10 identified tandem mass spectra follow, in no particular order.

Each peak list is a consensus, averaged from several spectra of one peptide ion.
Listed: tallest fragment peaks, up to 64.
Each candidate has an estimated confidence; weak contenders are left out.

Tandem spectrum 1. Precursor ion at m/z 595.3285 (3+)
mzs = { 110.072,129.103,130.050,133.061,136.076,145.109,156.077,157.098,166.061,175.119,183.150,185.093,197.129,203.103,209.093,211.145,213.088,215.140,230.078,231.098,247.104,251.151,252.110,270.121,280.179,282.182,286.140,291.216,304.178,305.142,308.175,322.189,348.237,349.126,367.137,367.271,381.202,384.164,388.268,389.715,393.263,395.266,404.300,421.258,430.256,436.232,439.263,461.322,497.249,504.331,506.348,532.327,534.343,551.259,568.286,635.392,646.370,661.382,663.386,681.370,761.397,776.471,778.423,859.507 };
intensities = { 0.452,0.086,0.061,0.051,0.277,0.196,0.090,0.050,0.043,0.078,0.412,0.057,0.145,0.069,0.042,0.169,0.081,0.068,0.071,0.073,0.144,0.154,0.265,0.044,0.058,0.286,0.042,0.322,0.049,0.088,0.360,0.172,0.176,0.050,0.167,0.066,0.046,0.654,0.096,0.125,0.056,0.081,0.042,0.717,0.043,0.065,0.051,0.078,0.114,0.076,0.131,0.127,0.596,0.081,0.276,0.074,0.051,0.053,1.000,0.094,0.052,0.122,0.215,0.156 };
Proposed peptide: [+144.1021]-YLIEITEPIAIHNN
Probability correct: 99%
Other possibilities: none close
Bonds covered: 12 of 13
Residues whose order the peaks leave open: T6-E7
Peak annotations: 133.061 y_1 | 247.104 y_2 | 384.164 y_3 | 497.249 y_4 | 568.286 y_5 | 681.370 y_6 | 778.423 y_7 | 389.715 y_7++ | 308.175 b_1 | 421.258 b_2 | 534.343 b_3 | 663.386 b_4 | 776.471 b_5 | 230.078 y_2-NH3 | 367.137 y_3-NH3 | 551.259 y_5-NH3 | 761.397 y_7-NH3 | 381.202 y_7-NH3++ | 859.507 b_6-H2O | 280.179 a_1 | 393.263 a_2 | 506.348 a_3 | 635.392 a_4 | 183.150 internal PI-CO | 197.129 internal IT-H2O | 203.103 internal TE-CO | 211.145 internal PI | 213.088 internal TE-H2O | 215.140 internal IT | 231.098 internal TE | 251.151 internal IH | 252.110 internal HN | 282.182 internal PIA | 322.189 internal AIH | 395.266 internal PIAI | 436.232 internal AIHN | 532.327 internal PIAIH | 646.370 internal PIAIHN | 110.072 imm(H) | 136.076 imm(Y) | 145.109 whole tag

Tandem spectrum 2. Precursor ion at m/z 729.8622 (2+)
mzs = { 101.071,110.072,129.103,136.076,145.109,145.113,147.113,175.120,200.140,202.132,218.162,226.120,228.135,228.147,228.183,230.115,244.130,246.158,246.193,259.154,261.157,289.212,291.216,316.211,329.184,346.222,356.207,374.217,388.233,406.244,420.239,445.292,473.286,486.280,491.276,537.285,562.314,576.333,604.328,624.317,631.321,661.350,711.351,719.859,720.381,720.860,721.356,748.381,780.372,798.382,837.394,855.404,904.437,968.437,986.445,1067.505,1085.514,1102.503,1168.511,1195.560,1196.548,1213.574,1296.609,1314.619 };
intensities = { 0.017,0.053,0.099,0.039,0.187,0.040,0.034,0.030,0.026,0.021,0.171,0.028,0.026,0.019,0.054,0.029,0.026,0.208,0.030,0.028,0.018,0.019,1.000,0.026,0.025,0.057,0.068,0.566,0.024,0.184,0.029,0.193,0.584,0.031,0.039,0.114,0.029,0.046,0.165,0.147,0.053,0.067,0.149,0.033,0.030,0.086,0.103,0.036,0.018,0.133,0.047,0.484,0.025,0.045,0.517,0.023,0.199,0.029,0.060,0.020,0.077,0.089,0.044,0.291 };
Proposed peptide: [+144.1021]-TQVMGSSSMDK[+144.1021]
Probability correct: 99%
Other possibilities: none close
Bonds covered: 10 of 10
Residues whose order the peaks leave open: none
Peak annotations: 291.216 y_1 | 406.244 y_2 | 537.285 y_3 | 624.317 y_4 | 711.351 y_5 | 798.382 y_6 | 855.404 y_7 | 986.445 y_8 | 1085.514 y_9 | 1213.574 y_10 | 246.158 b_1 | 374.217 b_2 | 473.286 b_3 | 604.328 b_4 | 661.350 b_5 | 748.381 b_6 | 1168.511 b_10 | 388.233 y_2-H2O | 780.372 y_6-H2O | 837.394 y_7-H2O | 968.437 y_8-H2O | 1067.505 y_9-H2O | 1195.560 y_10-H2O | 1196.548 y_10-NH3 | 356.207 b_2-H2O | 904.437 b_8-H2O | 218.162 a_1 | 346.222 a_2 | 445.292 a_3 | 576.333 a_4 | 720.381 a_6 | 720.860 precursor-H2O++ | 721.356 precursor-NH3++ | 200.140 internal QV-CO | 228.135 internal QV | 101.071 imm(Q) | 145.109 whole tag

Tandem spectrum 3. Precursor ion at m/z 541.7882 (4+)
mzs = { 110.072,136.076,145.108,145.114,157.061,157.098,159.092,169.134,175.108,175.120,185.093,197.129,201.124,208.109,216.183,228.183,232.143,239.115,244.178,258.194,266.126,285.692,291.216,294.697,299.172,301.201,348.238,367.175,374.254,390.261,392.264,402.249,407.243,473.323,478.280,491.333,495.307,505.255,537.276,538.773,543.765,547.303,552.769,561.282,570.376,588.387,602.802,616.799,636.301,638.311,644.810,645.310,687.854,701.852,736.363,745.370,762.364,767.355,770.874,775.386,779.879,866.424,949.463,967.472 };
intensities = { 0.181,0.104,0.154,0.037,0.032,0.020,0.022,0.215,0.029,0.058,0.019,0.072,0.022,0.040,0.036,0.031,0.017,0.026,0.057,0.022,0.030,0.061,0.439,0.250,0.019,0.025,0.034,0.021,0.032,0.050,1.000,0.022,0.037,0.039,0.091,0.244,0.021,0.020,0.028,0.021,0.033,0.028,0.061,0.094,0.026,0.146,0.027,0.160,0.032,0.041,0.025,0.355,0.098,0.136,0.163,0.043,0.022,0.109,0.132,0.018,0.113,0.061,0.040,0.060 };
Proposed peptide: [+144.1021]-VYAC[+57.0215]EVTHQGLSSPVTK[+144.1021]
Probability correct: 99%
Other possibilities: none close
Bonds covered: 16 of 16
Residues whose order the peaks leave open: none
Peak annotations: 291.216 y_1 | 392.264 y_2 | 491.333 y_3 | 588.387 y_4 | 294.697 y_4++ | 244.178 b_1 | 407.243 b_2 | 478.280 b_3 | 638.311 b_4 | 767.355 b_5 | 866.424 b_6 | 967.472 b_7 | 552.769 b_8++ | 616.799 b_9++ | 645.310 b_10++ | 701.852 b_11++ | 745.370 b_12++ | 374.254 y_2-H2O | 473.323 y_3-H2O | 570.376 y_4-H2O | 285.692 y_4-H2O++ | 949.463 b_7-H2O | 543.765 b_8-H2O++ | 636.301 b_10-H2O++ | 736.363 b_12-H2O++ | 779.879 b_13-H2O++ | 216.183 a_1 | 157.098 internal SP-CO | 169.134 internal PV-CO | 185.093 internal SP | 197.129 internal PV | 201.124 internal VT | 239.115 internal TH | 266.126 internal HQ | 299.172 internal QGL | 367.175 internal THQ | 110.072 imm(H) | 136.076 imm(Y) | 145.108 whole tag

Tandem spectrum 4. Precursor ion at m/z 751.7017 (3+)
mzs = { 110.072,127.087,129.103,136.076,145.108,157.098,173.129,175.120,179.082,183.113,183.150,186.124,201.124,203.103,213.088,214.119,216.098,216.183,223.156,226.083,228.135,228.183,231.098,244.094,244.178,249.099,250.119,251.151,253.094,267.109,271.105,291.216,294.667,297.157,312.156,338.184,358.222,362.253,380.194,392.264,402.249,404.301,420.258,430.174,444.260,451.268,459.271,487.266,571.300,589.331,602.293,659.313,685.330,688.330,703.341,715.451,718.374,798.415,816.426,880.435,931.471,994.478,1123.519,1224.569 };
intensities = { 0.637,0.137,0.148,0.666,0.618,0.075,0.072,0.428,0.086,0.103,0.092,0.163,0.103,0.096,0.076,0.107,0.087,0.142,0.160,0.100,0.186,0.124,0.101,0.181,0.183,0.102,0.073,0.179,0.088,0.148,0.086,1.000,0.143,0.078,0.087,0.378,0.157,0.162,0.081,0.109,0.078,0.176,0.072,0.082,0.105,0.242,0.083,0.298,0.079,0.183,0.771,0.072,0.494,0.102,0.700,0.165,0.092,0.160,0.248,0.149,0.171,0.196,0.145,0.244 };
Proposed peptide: [+144.1021]-VNEDTLNVTENYEHIYR
Probability correct: 99%
Other possibilities: none close
Bonds covered: 14 of 16
Residues whose order the peaks leave open: N7-V8, Y12-E13
Peak annotations: 175.120 y_1 | 338.184 y_2 | 451.268 y_3 | 294.667 y_4++ | 880.435 y_6 | 994.478 y_7 | 1123.519 y_8 | 1224.569 y_9 | 244.178 b_1 | 358.222 b_2 | 487.266 b_3 | 602.293 b_4 | 703.341 b_5 | 816.426 b_6 | 571.300 y_4-NH3 | 685.330 b_5-H2O | 798.415 b_6-H2O | 216.183 a_1 | 459.271 a_3 | 173.129 internal VT-CO | 183.113 internal VT-H2O | 186.124 internal NV-CO | 201.124 internal VT | 203.103 internal TE-CO | 213.088 internal TE-H2O | 214.119 internal NV | 216.098 internal NE-CO | 223.156 internal HI-CO | 226.083 internal NE-H2O | 228.135 internal LN | 231.098 internal TE | 244.094 internal NE | 249.099 internal EH-H2O | 251.151 internal HI | 267.109 internal EH | 380.194 internal EHI | 430.174 internal YEH | 110.072 imm(H) | 136.076 imm(Y) | 145.108 whole tag

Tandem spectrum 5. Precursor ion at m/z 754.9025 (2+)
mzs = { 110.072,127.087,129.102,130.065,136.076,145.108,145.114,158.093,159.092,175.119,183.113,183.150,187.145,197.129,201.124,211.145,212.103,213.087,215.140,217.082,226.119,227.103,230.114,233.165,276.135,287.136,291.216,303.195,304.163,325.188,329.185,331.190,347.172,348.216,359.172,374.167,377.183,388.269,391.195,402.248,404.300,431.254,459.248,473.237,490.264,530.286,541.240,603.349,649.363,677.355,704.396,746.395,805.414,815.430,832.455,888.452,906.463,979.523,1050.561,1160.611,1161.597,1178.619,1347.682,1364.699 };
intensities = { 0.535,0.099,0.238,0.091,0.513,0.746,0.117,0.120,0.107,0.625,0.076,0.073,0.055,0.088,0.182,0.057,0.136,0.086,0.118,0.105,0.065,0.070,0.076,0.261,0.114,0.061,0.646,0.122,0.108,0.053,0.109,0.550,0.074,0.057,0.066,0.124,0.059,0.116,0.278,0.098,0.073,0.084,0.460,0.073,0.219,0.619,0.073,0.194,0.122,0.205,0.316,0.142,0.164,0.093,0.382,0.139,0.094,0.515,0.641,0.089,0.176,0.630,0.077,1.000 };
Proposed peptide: [+144.1021]-WQAFQTLVSER
Probability correct: 99%
Other possibilities: none close
Bonds covered: 10 of 10
Residues whose order the peaks leave open: none
Peak annotations: 175.119 y_1 | 304.163 y_2 | 391.195 y_3 | 490.264 y_4 | 603.349 y_5 | 704.396 y_6 | 832.455 y_7 | 979.523 y_8 | 1050.561 y_9 | 1178.619 y_10 | 331.190 b_1 | 459.248 b_2 | 530.286 b_3 | 677.355 b_4 | 805.414 b_5 | 906.463 b_6 | 158.093 y_1-NH3 | 287.136 y_2-NH3 | 374.167 y_3-NH3 | 473.237 y_4-NH3 | 815.430 y_7-NH3 | 1160.611 y_10-H2O | 1161.597 y_10-NH3 | 888.452 b_6-H2O | 303.195 a_1 | 431.254 a_2 | 649.363 a_4 | 746.395 precursor-NH3++ | 187.145 internal TL-CO | 197.129 internal TL-H2O | 212.103 internal QT-H2O | 215.140 internal TL | 217.082 internal SE | 230.114 internal QT | 276.135 internal FQ | 347.172 internal QAF | 359.172 internal FQT-H2O | 377.183 internal FQT | 159.092 imm(W) | 145.108 whole tag

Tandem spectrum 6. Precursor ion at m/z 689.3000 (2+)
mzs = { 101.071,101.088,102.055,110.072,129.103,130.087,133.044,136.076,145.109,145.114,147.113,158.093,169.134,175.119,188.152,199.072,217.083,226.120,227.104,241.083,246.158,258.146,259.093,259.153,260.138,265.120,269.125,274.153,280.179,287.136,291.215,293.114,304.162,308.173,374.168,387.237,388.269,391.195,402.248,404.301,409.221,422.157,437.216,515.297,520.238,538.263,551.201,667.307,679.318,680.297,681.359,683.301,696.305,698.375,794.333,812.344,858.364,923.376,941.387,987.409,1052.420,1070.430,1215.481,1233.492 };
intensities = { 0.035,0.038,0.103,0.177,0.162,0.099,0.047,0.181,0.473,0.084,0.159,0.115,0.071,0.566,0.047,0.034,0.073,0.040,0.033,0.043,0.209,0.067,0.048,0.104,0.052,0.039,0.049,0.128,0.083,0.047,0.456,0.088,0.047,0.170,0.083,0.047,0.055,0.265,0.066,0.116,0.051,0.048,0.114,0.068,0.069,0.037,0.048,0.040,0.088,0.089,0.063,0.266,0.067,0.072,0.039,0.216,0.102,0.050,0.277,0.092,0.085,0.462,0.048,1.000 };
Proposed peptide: [+144.1021]-YEEEYESER
Probability correct: 99%
Other possibilities: none close
Bonds covered: 8 of 8
Residues whose order the peaks leave open: none
Peak annotations: 175.119 y_1 | 304.162 y_2 | 391.195 y_3 | 520.238 y_4 | 683.301 y_5 | 812.344 y_6 | 941.387 y_7 | 1070.430 y_8 | 308.173 b_1 | 437.216 b_2 | 858.364 b_5 | 987.409 b_6 | 158.093 y_1-NH3 | 287.136 y_2-NH3 | 374.168 y_3-NH3 | 794.333 y_6-H2O | 923.376 y_7-H2O | 1052.420 y_8-H2O | 280.179 a_1 | 409.221 a_2 | 538.263 a_3 | 680.297 precursor-H2O++ | 199.072 internal ES-H2O | 217.083 internal ES | 241.083 internal EE-H2O | 259.093 internal EE | 265.120 internal EY-CO | 293.114 internal EY | 422.157 internal EEY | 551.201 internal EEEY | 102.055 imm(E) | 136.076 imm(Y) | 145.109 whole tag

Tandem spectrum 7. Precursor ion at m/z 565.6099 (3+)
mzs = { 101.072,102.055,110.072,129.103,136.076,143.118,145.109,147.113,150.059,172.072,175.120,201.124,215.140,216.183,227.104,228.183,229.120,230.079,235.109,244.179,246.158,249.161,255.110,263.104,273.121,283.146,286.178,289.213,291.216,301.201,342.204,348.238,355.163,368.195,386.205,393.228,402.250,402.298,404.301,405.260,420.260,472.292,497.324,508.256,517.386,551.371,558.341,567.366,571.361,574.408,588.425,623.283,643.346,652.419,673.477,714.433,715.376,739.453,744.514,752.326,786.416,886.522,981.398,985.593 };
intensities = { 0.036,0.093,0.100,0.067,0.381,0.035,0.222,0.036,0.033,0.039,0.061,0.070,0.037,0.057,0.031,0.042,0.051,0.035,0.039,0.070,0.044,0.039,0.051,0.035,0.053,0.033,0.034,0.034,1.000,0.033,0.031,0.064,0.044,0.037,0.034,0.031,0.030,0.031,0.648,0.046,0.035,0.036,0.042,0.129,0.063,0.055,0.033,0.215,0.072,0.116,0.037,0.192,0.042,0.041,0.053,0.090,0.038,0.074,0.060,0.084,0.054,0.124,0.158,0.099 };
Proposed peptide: [+144.1021]-TFDDENDFYIK[+144.1021]
Probability correct: 99%
Other possibilities: none close
Bonds covered: 9 of 10
Residues whose order the peaks leave open: N6-D7
Peak annotations: 291.216 y_1 | 404.301 y_2 | 567.366 y_3 | 714.433 y_4 | 246.158 b_1 | 393.228 b_2 | 508.256 b_3 | 623.283 b_4 | 752.326 b_5 | 981.398 b_7 | 230.079 internal ND | 235.109 internal FD-CO | 263.104 internal FD | 102.055 imm(E) | 136.076 imm(Y) | 145.109 whole tag

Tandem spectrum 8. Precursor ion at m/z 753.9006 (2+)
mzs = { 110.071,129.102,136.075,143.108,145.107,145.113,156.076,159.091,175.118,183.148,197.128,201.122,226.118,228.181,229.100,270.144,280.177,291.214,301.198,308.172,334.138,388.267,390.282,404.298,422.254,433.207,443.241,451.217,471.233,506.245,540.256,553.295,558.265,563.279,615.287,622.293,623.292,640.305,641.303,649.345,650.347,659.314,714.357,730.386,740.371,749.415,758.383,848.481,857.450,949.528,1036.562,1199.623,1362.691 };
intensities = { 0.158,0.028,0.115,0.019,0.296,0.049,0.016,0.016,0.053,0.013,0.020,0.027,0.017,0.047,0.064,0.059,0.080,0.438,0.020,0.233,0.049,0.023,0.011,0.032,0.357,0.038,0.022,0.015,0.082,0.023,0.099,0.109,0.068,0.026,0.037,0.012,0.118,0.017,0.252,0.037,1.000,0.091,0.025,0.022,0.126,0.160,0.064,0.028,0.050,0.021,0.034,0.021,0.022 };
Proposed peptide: [+144.1021]-YYSTVVPMMK[+144.1021]
Probability correct: 99%
Other possibilities: none close
Bonds covered: 9 of 9
Residues whose order the peaks leave open: none
Peak annotations: 291.214 y_1 | 422.254 y_2 | 553.295 y_3 | 650.347 y_4 | 749.415 y_5 | 848.481 y_6 | 949.528 y_7 | 1036.562 y_8 | 1199.623 y_9 | 308.172 b_1 | 471.233 b_2 | 558.265 b_3 | 659.314 b_4 | 758.383 b_5 | 857.450 b_6 | 540.256 b_3-H2O | 641.303 b_4-H2O | 740.371 b_5-H2O | 280.177 a_1 | 443.241 a_2 | 730.386 a_5 | 197.128 internal VP | 201.122 internal TV | 229.100 internal PM | 451.217 internal YSTV | 136.075 imm(Y) | 145.107 whole tag

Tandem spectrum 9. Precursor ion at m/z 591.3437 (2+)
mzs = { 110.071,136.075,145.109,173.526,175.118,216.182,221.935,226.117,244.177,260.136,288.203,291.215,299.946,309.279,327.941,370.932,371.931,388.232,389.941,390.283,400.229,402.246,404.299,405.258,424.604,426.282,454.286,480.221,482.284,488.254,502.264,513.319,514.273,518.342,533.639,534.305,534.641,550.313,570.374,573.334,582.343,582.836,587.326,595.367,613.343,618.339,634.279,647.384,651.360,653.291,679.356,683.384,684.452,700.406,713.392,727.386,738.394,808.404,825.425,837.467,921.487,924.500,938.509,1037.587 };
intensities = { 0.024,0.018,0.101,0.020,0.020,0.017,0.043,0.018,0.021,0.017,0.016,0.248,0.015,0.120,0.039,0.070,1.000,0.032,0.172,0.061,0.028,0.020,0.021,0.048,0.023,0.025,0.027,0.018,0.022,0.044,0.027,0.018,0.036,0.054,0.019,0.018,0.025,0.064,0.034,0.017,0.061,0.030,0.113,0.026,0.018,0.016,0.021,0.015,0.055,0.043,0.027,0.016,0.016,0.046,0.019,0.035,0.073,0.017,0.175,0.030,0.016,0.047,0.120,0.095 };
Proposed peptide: [+144.1021]-VISSTC[+57.0215]VK[+144.1021]
Probability correct: 99%
Other possibilities: none close
Bonds covered: 7 of 7
Residues whose order the peaks leave open: none
Peak annotations: 291.215 y_1 | 390.283 y_2 | 550.313 y_3 | 651.360 y_4 | 738.394 y_5 | 825.425 y_6 | 938.509 y_7 | 244.177 b_1 | 808.404 y_6-NH3 | 921.487 y_7-NH3 | 426.282 b_3-H2O | 513.319 b_4-H2O | 216.182 a_1 | 582.343 precursor-H2O++ | 145.109 whole tag | 582.836 precursor-H2O++ isotope

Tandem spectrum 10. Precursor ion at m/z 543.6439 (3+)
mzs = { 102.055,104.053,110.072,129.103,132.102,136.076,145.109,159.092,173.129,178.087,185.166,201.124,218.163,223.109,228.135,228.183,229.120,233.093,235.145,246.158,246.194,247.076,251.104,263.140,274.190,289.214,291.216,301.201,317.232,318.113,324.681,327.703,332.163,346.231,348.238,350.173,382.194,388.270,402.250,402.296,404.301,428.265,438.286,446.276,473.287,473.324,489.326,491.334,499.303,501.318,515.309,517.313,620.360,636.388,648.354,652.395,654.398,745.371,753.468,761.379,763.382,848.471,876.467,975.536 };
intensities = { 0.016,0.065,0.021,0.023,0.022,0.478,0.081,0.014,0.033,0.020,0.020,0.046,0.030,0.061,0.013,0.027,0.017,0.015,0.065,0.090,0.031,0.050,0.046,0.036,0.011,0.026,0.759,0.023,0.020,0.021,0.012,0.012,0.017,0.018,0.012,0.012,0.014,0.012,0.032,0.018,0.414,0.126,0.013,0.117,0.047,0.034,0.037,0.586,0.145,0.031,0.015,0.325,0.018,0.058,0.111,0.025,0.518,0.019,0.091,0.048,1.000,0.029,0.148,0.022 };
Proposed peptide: [+144.1021]-TVTAMDIVYSLK[+144.1021]
Probability correct: 99%
Other possibilities: none close
Bonds covered: 10 of 11
Residues whose order the peaks leave open: V2-T3
Peak annotations: 291.216 y_1 | 404.301 y_2 | 491.334 y_3 | 654.398 y_4 | 327.703 y_4++ | 753.468 y_5 | 246.158 b_1 | 446.276 b_3 | 517.313 b_4 | 648.354 b_5 | 763.382 b_6 | 876.467 b_7 | 975.536 b_8 | 274.190 y_1-NH3 | 473.324 y_3-H2O | 636.388 y_4-H2O | 428.265 b_3-H2O | 499.303 b_4-H2O | 745.371 b_6-H2O | 218.163 a_1 | 317.232 a_2 | 489.326 a_4 | 620.360 a_5 | 848.471 a_7 | 173.129 internal VT-CO | 201.124 internal VT | 223.109 internal YS-CO | 229.120 internal DI | 233.093 internal YS-H2O | 235.145 internal VY-CO | 247.076 internal MD | 251.104 internal YS | 263.140 internal VY | 318.113 internal AMD | 332.163 internal VYS-H2O | 350.173 internal VYS | 104.053 imm(M) | 136.076 imm(Y) | 145.109 whole tag

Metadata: The sample was prepared from Plasmodium falciparum. Fragmentation technique: HCD.